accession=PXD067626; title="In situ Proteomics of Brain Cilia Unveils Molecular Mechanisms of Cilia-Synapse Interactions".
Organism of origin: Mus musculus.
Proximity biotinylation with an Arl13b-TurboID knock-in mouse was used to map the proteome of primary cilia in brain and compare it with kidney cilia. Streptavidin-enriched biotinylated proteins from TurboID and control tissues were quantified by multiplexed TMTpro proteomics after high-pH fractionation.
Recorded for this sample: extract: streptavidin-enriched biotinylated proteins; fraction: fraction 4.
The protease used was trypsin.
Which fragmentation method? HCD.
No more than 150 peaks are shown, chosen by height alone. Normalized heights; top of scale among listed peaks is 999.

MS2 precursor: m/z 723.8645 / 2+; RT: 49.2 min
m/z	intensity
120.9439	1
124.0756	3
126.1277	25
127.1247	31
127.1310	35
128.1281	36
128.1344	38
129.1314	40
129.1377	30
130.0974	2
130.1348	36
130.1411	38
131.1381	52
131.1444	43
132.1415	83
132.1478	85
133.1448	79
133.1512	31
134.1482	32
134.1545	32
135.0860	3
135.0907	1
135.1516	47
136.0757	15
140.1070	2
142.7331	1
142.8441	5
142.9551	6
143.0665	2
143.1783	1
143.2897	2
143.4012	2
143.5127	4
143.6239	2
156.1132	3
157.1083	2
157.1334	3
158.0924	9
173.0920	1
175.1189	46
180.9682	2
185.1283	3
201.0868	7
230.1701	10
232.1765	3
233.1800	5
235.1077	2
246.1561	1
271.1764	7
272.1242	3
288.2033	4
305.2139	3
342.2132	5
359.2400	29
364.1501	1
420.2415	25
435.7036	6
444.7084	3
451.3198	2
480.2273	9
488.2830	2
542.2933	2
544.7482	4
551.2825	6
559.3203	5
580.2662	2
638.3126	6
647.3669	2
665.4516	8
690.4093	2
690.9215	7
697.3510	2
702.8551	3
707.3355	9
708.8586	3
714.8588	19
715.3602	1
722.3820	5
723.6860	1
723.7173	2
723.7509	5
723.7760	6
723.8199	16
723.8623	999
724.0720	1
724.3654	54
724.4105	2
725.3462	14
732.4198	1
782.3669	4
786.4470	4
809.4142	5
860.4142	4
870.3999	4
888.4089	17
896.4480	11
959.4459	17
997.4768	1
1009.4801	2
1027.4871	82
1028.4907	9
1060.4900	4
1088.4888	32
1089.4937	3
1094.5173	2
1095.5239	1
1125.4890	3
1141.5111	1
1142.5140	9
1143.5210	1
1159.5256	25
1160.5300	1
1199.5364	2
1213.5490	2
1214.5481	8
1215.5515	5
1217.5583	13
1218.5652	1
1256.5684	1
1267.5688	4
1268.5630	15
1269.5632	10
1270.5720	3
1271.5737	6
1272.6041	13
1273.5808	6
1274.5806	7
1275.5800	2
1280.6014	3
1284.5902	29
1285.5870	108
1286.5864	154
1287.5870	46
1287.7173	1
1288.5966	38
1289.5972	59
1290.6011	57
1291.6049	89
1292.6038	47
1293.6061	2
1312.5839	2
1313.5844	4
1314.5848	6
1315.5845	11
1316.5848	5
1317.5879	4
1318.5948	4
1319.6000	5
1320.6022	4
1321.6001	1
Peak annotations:
  175.1189 y1
  288.2033 y2
  359.2400 y3
  488.2830 y4
  559.3203 y5
  809.4142 y7
  896.4480 y8
  1027.4871 y9
  420.2415 b1
  551.2825 b2
  638.3126 b3
  888.4089 b5
  959.4459 b6
  1088.4888 b7
  1159.5256 b8
  1272.6041 b9
  157.1083 y1-H2O
  158.0924 y1-NH3
  271.1764 y2-NH3
  342.2132 y3-NH3
  542.2933 y5-NH3
  1009.4801 y9-H2O
  707.3355 b4-H2O
  870.3999 b5-H2O
  1141.5111 b8-H2O
  860.4142 a5
  1060.4900 a7
  714.8588 precursor-H2O^2+
  723.8623 precursor^2+
  272.1242 internal AEA
  364.1501 internal YAE
  136.0757 immonium Y
  305.2139 intact tag
  126.1277 tag reporter
  127.1247 tag reporter
  127.1310 tag reporter
  128.1281 tag reporter
  128.1344 tag reporter
  129.1314 tag reporter
  129.1377 tag reporter
  130.1348 tag reporter
  130.1411 tag reporter
  131.1381 tag reporter
  131.1444 tag reporter
  132.1415 tag reporter
  132.1478 tag reporter
  133.1448 tag reporter
  133.1512 tag reporter
  134.1482 tag reporter
  134.1545 tag reporter
  135.1516 tag reporter
  715.3602 precursor-H2O^2+ iso1
  724.3654 precursor^2+ iso1
  1028.4907 y9 iso1
  1089.4937 b7 iso1
  1160.5300 b8 iso1
Leading candidate: [+304.2071]-DMSSYAEALR
Estimated confidence: near certain
Also possible: none
Formula: C55[13C]7H100N14[15N]2O21S | Measured neutral mass: 1445.714 Da | Cleavage: one end was not made by the enzyme